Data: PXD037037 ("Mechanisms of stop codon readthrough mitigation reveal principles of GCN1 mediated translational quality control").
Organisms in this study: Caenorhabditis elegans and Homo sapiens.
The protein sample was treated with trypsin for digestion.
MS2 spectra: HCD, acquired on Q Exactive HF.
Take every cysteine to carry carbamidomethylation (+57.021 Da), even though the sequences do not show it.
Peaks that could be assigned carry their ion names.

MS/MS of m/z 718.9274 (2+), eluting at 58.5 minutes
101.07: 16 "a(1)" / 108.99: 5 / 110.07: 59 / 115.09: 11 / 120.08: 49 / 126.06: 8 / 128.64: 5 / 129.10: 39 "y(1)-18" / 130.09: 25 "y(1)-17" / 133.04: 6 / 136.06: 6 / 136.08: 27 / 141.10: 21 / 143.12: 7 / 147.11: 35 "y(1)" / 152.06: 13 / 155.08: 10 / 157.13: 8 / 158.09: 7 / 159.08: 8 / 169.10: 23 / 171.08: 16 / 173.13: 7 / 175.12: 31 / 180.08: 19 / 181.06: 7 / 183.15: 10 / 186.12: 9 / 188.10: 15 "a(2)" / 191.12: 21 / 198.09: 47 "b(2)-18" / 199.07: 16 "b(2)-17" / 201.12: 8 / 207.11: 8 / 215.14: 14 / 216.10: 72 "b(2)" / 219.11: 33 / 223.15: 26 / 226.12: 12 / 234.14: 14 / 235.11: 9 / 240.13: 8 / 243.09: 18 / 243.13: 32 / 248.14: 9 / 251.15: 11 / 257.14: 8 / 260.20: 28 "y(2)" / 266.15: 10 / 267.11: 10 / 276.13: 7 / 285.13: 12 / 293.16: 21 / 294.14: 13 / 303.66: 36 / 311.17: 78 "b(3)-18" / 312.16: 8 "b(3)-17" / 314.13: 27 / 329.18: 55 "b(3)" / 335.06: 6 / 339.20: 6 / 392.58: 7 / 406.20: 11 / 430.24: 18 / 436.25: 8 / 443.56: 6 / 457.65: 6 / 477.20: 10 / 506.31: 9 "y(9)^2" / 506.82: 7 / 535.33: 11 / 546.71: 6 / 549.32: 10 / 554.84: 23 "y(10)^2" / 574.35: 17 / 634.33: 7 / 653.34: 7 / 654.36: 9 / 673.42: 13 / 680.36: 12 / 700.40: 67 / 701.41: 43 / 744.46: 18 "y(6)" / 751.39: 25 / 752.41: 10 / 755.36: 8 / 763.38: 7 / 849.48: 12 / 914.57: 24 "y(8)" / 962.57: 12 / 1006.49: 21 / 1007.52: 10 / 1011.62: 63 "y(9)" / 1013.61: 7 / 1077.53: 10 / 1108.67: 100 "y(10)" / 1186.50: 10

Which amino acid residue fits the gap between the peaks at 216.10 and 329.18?
Gap: 113.08 | Match: leucine or isoleucine (L/I) | Residue mass: 113.08

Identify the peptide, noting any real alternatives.
1. QSLPPGIQVKELK	0.98

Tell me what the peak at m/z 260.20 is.
Assignment for m/z 260.20: y(2), i.e. the last 2 residues (LK), charge 1+.

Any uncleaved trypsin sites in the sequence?
The missed-cleavage count is 1, with no cut after K10.

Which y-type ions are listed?
y1, y2, y6, y8, y9 and y10.